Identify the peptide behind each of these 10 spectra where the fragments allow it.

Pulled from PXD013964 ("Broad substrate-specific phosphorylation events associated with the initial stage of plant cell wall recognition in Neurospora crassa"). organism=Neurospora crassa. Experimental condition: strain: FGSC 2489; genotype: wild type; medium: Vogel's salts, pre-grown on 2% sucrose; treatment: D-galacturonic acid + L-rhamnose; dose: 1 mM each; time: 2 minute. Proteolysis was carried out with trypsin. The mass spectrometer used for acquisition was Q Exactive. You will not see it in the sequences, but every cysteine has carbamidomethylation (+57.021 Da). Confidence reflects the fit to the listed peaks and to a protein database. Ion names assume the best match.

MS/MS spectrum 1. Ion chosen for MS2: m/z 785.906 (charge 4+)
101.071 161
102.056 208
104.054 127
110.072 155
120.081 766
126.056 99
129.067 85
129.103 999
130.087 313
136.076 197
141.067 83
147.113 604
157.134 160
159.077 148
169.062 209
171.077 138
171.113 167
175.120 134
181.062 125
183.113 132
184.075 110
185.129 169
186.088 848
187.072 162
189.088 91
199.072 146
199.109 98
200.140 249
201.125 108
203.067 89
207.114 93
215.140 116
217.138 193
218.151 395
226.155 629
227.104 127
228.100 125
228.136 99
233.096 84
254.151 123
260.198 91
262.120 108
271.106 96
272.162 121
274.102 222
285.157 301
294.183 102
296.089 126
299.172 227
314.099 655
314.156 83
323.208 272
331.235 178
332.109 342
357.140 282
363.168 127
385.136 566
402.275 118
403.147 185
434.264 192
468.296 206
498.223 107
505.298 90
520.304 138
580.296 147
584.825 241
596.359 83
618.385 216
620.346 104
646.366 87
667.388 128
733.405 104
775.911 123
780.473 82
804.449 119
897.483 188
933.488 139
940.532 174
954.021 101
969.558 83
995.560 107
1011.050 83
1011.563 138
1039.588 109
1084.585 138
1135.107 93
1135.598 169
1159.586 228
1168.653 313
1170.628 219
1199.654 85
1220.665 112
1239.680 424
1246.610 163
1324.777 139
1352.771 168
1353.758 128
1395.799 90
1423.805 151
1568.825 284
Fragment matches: 101.071 [imm Q] | 102.056 [a1] | 120.081 [imm F] | 129.103 [y1-H2O] | 130.087 [y1-NH3] | 147.113 [y1] | 189.088 [a2] | 199.072 [b2-H2O] | 254.151 [int VAT-H2O] | 260.198 [y2] | 272.162 [int VAT] | 274.102 [int SDA] | 285.157 [int GQV] | 299.172 [int LGQ] | 314.099 [b3-H2O] | 323.208 [int PKP] | 332.109 [b3] | 363.168 [int TFN] | 385.136 [b4-H2O] | 403.147 [b4] | 434.264 [y4] | 498.223 [b5-H2O] | 505.298 [y5] | 580.296 [y11(2+)] | 618.385 [y6] | 733.405 [y7] | 775.911 [y15-H2O(2+)] | 804.449 [y8] | 897.483 [y17(2+)] | 933.488 [y9] | 954.021 [y18(2+)] | 1011.050 [y19(2+)] | 1084.585 [y20(2+)] | 1135.107 [y21(2+)] | 1159.586 [y11] | 1170.628 [y22(2+)] | 1246.610 [y12] | 1568.825 [y15]
ID: ESDALGQVATFNLPKPPKSPEEADLASSLK selected as M+1
Confidence: 0.80
Alternative assignments: ESDALGQ[+0.9840]VATFNLPKPPKSPEEADLASSLK - 0.20
A deamidated peptide is hard to tell from a heavier isotope of the unmodified one.

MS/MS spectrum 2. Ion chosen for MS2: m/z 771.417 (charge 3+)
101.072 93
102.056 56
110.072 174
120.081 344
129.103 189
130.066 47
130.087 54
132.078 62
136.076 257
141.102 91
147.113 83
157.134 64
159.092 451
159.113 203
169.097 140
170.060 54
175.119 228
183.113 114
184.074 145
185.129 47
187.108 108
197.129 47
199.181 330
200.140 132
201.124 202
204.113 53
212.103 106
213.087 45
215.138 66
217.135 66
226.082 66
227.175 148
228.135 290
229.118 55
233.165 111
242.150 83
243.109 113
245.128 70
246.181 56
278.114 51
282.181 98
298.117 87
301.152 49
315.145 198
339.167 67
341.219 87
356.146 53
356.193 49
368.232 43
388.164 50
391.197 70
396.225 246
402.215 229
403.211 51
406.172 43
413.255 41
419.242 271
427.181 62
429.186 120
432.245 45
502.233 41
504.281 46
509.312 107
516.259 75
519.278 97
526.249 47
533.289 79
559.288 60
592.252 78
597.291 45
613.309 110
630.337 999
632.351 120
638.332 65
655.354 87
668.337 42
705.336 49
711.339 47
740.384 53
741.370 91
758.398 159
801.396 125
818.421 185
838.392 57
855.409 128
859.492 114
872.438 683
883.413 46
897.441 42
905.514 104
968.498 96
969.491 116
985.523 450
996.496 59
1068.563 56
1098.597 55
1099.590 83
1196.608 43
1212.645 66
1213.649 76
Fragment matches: 101.072 [imm Q] | 120.081 [imm F] | 136.076 [imm Y] | 141.102 [int PA-CO] | 157.134 [int AL-CO] | 159.092 [imm W] | 169.097 [int PA] | 175.119 [y1] | 185.129 [int AL] | 199.181 [a2] | 200.140 [int LN-CO] | 212.103 [int PN] | 217.135 [int PF-CO] | 227.175 [b2] | 228.135 [int LN] | 243.109 [int QN] | 245.128 [int PF] | 278.114 [int NY] | 282.181 [int PAL] | 315.145 [int WQ] | 341.219 [int LNI] | 356.193 [int LNQ] | 396.225 [int PALN] | 402.215 [y3-NH3] | 406.172 [int QNY] | 413.255 [b3] | 419.242 [y3] | 429.186 [int WQN] | 509.312 [int PALNI] | 516.259 [y4-NH3] | 533.289 [y4] | 592.252 [int WQNY] | 613.309 [y5-NH3] | 630.337 [y5] | 638.332 [b5-NH3] | 655.354 [b5] | 741.370 [y6-NH3] | 758.398 [y6] | 801.396 [b6-NH3] | 818.421 [b6] | 855.409 [y7-NH3] | 872.438 [y7] | 968.498 [b8-H2O] | 969.491 [b8-NH3] | 985.523 [y8] | 1098.597 [y9] | 1099.590 [b9] | 1196.608 [b10-NH3] | 1212.645 [y10] | 1213.649 [b10]
ID: LIWQNYPALNILNQPNPFR selected as M+1
Confidence: 0.99
Molecular formula: C109H163N29O27
Calculated monoisotopic mass: 2310.2273 Da
Cleavages seen: 13 of 18
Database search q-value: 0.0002

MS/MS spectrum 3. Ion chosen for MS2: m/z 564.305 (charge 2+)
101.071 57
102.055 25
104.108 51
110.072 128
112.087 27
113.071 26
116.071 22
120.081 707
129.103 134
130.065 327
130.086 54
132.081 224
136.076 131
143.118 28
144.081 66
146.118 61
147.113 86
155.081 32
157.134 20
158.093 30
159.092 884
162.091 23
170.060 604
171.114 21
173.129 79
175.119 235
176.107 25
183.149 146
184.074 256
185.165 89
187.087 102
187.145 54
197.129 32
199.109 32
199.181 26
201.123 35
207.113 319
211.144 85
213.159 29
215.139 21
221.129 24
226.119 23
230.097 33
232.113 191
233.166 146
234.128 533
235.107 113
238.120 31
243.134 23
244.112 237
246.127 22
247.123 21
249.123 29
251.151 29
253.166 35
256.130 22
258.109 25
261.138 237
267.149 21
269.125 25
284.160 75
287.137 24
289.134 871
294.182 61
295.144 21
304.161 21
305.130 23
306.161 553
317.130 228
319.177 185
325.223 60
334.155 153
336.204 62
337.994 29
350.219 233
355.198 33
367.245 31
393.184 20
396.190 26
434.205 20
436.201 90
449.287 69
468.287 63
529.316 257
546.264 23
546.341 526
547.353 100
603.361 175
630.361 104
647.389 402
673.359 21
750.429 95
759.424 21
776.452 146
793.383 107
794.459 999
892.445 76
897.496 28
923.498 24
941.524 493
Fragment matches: 120.081 [imm F] | 159.092 [imm W] | 171.114 [int TP-CO] | 183.149 [int PL-CO] | 199.109 [int TP] | 211.144 [int PL] | 221.129 [int FT-CO] | 249.123 [int FT] | 267.149 [int FF-CO] | 295.144 [int FF] | 306.161 [a2] | 319.177 [y2-NH3] | 334.155 [b2] | 336.204 [y2] | 396.190 [int FFT] | 449.287 [y3] | 529.316 [y4-NH3] | 546.341 [y4] | 630.361 [y5-NH3] | 647.389 [y5] | 776.452 [y6-H2O] | 794.459 [y6] | 941.524 [y7]
ID: WFFTPLR[+14.0157]F
Confidence: 0.85
Molecular formula: C60H78N12O10
Calculated monoisotopic mass: 1126.5964 Da
Cleavages seen: 6 of 7
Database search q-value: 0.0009

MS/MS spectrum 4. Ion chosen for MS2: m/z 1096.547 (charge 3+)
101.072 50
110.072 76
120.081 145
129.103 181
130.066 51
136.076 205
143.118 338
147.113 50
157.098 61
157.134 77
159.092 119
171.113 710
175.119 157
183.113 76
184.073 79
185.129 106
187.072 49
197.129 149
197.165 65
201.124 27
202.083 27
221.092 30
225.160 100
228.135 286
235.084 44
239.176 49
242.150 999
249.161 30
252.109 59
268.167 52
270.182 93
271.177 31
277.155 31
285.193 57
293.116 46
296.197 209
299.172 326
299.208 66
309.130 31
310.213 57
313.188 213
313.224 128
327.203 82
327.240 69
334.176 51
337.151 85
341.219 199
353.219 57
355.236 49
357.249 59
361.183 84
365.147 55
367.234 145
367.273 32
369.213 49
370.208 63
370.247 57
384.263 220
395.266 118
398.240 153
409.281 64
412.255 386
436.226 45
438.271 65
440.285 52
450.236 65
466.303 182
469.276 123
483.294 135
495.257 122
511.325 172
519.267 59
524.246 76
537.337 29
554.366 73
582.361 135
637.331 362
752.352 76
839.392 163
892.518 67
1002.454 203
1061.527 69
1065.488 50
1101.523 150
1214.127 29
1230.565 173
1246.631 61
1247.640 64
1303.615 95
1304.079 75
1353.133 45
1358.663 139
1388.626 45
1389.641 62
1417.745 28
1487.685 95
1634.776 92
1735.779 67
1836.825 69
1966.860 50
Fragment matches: 120.081 [imm F] | 129.103 [int GV-CO] | 136.076 [imm Y] | 143.118 [a2] | 157.098 [int GV] | 157.134 [int AL-CO] | 171.113 [b2] | 175.119 [y1] | 184.073 [int GSG-H2O] | 185.129 [int AL] | 187.072 [int GE] | 202.083 [int GSG] | 221.092 [int GY] | 228.135 [int GVA] | 242.150 [b3] | 249.161 [int YL-CO] | 270.182 [int LGV] | 277.155 [int YL] | 293.116 [int YE] | 327.203 [int GVAV] | 327.240 [a4] | 334.176 [int GYL] | 341.219 [int VALG] | 355.236 [b4] | 361.183 [y3] | 365.147 [int GSGY] | 384.263 [a5] | 412.255 [b5] | 511.325 [b6] | 524.246 [y4] | 554.366 [a7] | 582.361 [b7] | 637.331 [y5] | 752.352 [y6] | 839.392 [y7] | 1002.454 [y8] | 1101.523 [y9] | 1230.565 [y10] | 1303.615 [y22(2+)] | 1353.133 [y23(2+)] | 1358.663 [y11] | 1634.776 [y13]
ID: AVALGVAVGSGYLYETTFEKEVYSDLYGER selected as M+1
Confidence: 0.99
Molecular formula: C150H224N34O49
Calculated monoisotopic mass: 3285.6081 Da
Cleavages seen: 18 of 29
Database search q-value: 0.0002

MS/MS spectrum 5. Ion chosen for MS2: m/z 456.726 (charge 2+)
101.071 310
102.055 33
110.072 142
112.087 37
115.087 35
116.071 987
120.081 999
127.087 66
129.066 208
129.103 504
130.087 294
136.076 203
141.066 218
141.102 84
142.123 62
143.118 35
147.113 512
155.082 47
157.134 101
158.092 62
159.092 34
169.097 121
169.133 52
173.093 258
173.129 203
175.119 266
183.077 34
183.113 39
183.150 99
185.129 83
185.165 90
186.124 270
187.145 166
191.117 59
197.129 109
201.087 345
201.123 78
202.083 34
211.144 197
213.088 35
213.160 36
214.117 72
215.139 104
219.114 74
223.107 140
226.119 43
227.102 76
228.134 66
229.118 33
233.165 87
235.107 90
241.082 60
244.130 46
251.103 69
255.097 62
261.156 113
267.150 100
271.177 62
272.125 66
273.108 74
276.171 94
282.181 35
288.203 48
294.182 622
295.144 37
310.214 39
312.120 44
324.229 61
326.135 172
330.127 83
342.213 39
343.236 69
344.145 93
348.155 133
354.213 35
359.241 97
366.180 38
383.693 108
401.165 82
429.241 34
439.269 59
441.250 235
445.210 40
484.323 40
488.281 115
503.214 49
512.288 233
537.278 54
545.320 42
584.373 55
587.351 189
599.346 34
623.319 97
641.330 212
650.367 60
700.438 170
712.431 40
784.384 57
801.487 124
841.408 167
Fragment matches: 101.071 [a2] | 102.055 [imm E] | 120.081 [imm F] | 129.066 [b2] | 129.103 [y1-H2O] | 130.087 [y1-NH3] | 147.113 [y1] | 244.130 [a3] | 272.125 [b3] | 276.171 [y2-H2O] | 294.182 [y2] | 312.120 [int GE[+14.0157]E-H2O] | 326.135 [int E[+14.0157]EA-H2O] | 330.127 [int GE[+14.0157]E] | 344.145 [int E[+14.0157]EA] | 348.155 [int EAF] | 366.180 [int AFF] | 383.693 [y6-H2O(2+)] | 401.165 [b4] | 441.250 [y3] | 512.288 [y4] | 623.319 [y5-H2O] | 641.330 [y5] | 784.384 [y6] | 841.408 [y7]
ID: AGE[+14.0157]EAFFK
Confidence: 0.90
Molecular formula: C43H61N9O13
Calculated monoisotopic mass: 911.4389 Da
Cleavages seen: 7 of 7
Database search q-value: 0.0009

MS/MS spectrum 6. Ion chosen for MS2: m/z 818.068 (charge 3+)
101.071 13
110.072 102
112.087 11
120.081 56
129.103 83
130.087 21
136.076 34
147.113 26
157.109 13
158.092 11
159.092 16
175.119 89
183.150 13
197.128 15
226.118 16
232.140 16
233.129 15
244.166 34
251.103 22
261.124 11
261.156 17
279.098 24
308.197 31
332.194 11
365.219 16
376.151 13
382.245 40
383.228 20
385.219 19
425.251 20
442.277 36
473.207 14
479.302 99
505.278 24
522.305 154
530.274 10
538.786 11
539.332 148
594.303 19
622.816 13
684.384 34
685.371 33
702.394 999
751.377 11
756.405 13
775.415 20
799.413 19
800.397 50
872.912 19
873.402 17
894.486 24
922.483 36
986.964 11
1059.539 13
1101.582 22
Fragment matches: 101.071 [imm Q] | 110.072 [imm H] | 112.087 [imm R-NH3] | 120.081 [imm F] | 129.103 [y1-H2O] | 130.087 [y1-NH3] | 136.076 [imm Y] | 147.113 [y1] | 159.092 [imm W] | 261.156 [y2] | 332.194 [y3] | 385.219 [b3] | 530.274 [b9(2+)] | 594.303 [b10(2+)] | 622.816 [b11(2+)] | 751.377 [b13(2+)] | 775.415 [b7] | 872.912 [b15(2+)] | 894.486 [a8] | 922.483 [b8] | 986.964 [b17(2+)] | 1059.539 [b9]
ID: RLDYGIGFHQGWAQDIDFANK selected as M+1
Confidence: 0.99
Molecular formula: C112H159N31O32
Calculated monoisotopic mass: 2450.1767 Da
Cleavages seen: 12 of 20
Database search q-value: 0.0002

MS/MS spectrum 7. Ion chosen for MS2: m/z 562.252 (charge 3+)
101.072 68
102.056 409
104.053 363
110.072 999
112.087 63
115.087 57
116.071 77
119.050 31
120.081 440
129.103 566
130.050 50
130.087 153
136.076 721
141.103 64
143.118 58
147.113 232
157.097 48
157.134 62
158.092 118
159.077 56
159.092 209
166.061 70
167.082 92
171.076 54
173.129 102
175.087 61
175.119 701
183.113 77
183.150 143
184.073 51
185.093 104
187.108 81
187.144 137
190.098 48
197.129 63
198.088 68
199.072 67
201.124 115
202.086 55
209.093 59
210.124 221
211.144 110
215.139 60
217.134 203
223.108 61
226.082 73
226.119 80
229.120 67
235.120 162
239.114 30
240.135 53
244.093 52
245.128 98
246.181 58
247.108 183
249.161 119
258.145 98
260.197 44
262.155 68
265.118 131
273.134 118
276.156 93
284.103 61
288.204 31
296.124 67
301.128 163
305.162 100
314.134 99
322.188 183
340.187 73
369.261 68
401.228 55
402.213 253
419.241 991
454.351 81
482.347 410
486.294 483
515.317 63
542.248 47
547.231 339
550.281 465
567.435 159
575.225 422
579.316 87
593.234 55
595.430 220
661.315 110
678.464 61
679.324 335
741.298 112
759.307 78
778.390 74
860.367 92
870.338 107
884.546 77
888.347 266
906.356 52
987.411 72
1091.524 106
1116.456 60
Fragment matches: 102.056 [a1] | 104.053 [imm M] | 110.072 [imm H] | 112.087 [imm R-NH3] | 120.081 [imm F] | 136.076 [imm Y] | 157.097 [int PS-CO] | 158.092 [y1-NH3] | 167.082 [int PS-H2O] | 175.119 [y1] | 185.093 [int PS] | 201.124 [int EV-CO] | 210.124 [y3(2+)] | 217.134 [int PF-CO] | 229.120 [int EV] | 235.120 [int HP] | 245.128 [int PF] | 265.118 [a2] | 273.134 [int YH-CO] | 296.124 [int PSE-H2O] | 301.128 [int YH] | 305.162 [y2-NH3] | 314.134 [int PSE] | 322.188 [y2] | 401.228 [y3-H2O] | 402.213 [y3-NH3] | 419.241 [y3] | 542.248 [int PSEVE] | 550.281 [y4] | 575.225 [b4-H2O] | 593.234 [b4] | 661.315 [y5-H2O] | 679.324 [y5] | 759.307 [b6-H2O] | 778.390 [y6] | 888.347 [b7-H2O] | 906.356 [b7] | 1091.524 [y9] | 1116.456 [b9-H2O]
ID: EYYHPSEVEMPFR selected as M+1
Confidence: 0.99
Molecular formula: C77H106N18O23S
Calculated monoisotopic mass: 1682.7399 Da
Cleavages seen: 7 of 12
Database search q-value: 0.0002

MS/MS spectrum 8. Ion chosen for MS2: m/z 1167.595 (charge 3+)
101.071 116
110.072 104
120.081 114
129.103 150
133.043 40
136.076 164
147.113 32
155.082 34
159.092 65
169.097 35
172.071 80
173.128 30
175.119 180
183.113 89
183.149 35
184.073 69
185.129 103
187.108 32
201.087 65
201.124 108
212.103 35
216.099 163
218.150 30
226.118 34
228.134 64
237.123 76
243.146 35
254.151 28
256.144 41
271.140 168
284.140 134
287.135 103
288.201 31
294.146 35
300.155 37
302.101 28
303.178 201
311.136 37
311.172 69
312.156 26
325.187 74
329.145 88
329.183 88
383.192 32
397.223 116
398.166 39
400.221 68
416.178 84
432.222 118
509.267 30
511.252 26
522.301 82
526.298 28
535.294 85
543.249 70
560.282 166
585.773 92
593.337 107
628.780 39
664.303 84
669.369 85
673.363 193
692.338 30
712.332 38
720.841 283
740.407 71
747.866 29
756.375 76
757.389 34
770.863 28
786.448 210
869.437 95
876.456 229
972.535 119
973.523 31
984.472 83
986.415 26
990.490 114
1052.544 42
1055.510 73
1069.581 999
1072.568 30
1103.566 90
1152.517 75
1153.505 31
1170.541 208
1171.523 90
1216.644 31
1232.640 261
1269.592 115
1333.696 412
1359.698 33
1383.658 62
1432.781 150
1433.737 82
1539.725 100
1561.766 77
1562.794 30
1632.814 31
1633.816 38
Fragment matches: 101.071 [imm Q] | 110.072 [imm H] | 120.081 [imm F] | 136.076 [imm Y] | 159.092 [imm W] | 172.071 [int NG] | 173.128 [int SL-CO] | 175.119 [y1] | 183.113 [int SL-H2O] | 185.129 [b2] | 201.087 [int AE] | 201.124 [int SL] | 216.099 [int SQ] | 254.151 [b3-H2O] | 256.144 [int PW-CO] | 271.140 [int VNG] | 284.140 [int PW] | 287.135 [int SQA] | 300.155 [int AEV] | 302.101 [int DAD] | 303.178 [y3] | 311.172 [int LSQ-H2O] | 329.145 [int DVN] | 329.183 [int LSQ] | 397.223 [int PWL] | 400.221 [int LSQA] | 416.178 [int SQAE] | 432.222 [y4] | 522.301 [b5] | 526.298 [y9-H2O(2+)] | 535.294 [y9(2+)] | 543.249 [y5-NH3] | 560.282 [y5] | 585.773 [b11(2+)] | 669.369 [b6] | 673.363 [y6] | 692.338 [b13(2+)] | 712.332 [b14-NH3(2+)] | 720.841 [b14(2+)] | 740.407 [b7] | 786.448 [y7] | 869.437 [b8] | 972.535 [y8] | 984.472 [b9] | 1052.544 [y9-NH3] | 1055.510 [b10] | 1069.581 [y9] | 1152.517 [b11-H2O] | 1170.541 [b11] | 1232.640 [y10] | 1269.592 [b12] | 1333.696 [y11] | 1383.658 [b13] | 1432.781 [y12] | 1539.725 [b15] | 1632.814 [y14] | 1633.816 [y14 iso1]
ID: LASLHFAEDADVNGVLSQAEVTYPWLLQEGAR selected as M+1
Confidence: 0.95
Molecular formula: C157H239N41O50
Calculated monoisotopic mass: 3498.7419 Da
Cleavages seen: 24 of 31
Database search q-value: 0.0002

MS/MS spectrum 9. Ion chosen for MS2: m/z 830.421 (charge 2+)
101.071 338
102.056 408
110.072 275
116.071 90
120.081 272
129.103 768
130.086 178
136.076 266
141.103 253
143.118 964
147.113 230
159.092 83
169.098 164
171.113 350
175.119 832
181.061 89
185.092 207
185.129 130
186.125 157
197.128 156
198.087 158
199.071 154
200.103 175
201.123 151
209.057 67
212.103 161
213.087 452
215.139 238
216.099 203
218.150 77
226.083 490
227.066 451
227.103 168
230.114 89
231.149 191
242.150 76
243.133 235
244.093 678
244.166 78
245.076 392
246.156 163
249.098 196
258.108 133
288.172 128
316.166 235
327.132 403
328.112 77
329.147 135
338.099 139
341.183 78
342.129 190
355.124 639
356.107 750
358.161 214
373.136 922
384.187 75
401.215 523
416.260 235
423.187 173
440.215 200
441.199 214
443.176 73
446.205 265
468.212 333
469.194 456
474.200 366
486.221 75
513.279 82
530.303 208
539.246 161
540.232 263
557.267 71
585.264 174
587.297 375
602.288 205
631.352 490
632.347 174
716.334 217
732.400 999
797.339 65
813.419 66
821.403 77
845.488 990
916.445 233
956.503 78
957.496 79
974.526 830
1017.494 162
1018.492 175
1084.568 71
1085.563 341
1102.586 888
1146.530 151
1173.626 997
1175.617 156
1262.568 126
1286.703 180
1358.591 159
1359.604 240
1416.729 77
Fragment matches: 101.071 [a1] | 102.056 [imm E] | 143.118 [int GL-CO] | 171.113 [int GL] | 175.119 [y1] | 185.129 [int LA] | 197.128 [int LT-H2O] | 200.103 [int AQ] | 215.139 [int LT] | 216.099 [a2] | 226.083 [b2-H2O] | 227.066 [b2-NH3] | 230.114 [int QE-CO] | 242.150 [int GLA] | 243.133 [int EL] | 244.093 [b2] | 245.076 [int DE] | 246.156 [y2] | 258.108 [int QE] | 329.147 [int AQE] | 355.124 [b3-H2O] | 356.107 [b3-NH3] | 358.161 [int DEL] | 373.136 [b3] | 416.260 [y4] | 468.212 [b4-H2O] | 469.194 [b4-NH3] | 486.221 [b4] | 513.279 [y5-NH3] | 530.303 [y5] | 539.246 [b5-H2O] | 540.232 [b5-NH3] | 631.352 [y6] | 732.400 [y7] | 797.339 [b7-NH3] | 821.403 [p-NH3(2+)] | 845.488 [y8] | 957.496 [y9-NH3] | 974.526 [y9] | 1084.568 [y10-H2O] | 1085.563 [y10-NH3] | 1102.586 [y10] | 1173.626 [y11] | 1286.703 [y12]
ID: QDELAQELTTNGLAR selected as M+1
Confidence: 0.99
Molecular formula: C68H115N21O27
Calculated monoisotopic mass: 1657.8271 Da
Cleavages seen: 12 of 14
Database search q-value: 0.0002

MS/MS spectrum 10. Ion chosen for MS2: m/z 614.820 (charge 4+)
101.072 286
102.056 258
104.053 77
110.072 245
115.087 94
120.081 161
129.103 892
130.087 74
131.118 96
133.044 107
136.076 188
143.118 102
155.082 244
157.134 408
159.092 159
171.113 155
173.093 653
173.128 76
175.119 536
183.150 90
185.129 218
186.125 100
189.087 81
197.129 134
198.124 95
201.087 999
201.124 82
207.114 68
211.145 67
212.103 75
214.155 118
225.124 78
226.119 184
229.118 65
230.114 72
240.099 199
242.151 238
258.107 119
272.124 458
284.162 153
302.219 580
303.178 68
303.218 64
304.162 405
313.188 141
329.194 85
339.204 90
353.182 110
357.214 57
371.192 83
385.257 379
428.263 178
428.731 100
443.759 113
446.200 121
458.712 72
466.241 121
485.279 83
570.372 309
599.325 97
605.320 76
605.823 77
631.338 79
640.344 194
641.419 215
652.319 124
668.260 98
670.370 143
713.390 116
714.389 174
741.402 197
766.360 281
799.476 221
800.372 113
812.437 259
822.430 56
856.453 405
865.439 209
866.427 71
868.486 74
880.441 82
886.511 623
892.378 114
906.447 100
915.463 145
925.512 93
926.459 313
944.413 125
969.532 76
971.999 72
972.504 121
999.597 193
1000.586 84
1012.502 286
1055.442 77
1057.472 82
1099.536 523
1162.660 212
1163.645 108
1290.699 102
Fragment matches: 101.072 [imm Q] | 102.056 [imm E] | 110.072 [imm H] | 136.076 [imm Y] | 173.093 [a2] | 175.119 [y1] | 201.087 [b2] | 212.103 [int GTA-H2O] | 230.114 [int GTA] | 272.124 [b3] | 313.188 [int ALQ] | 385.257 [y3] | 443.759 [y9(2+)] | 570.372 [y5] | 714.389 [y13(2+)] | 799.476 [y8] | 822.430 [y15(2+)] | 886.511 [y9] | 906.447 [y17-H2O(2+)] | 915.463 [y17(2+)] | 971.999 [y18(2+)] | 972.504 [y18(2+) iso1] | 999.597 [y10] | 1162.660 [y11]
ID: AEALQLADTDHQYISGTAGKPLR selected as M+1
Confidence: 0.98
Molecular formula: C106H171N31O36
Calculated monoisotopic mass: 2454.2503 Da
Cleavages seen: 13 of 22
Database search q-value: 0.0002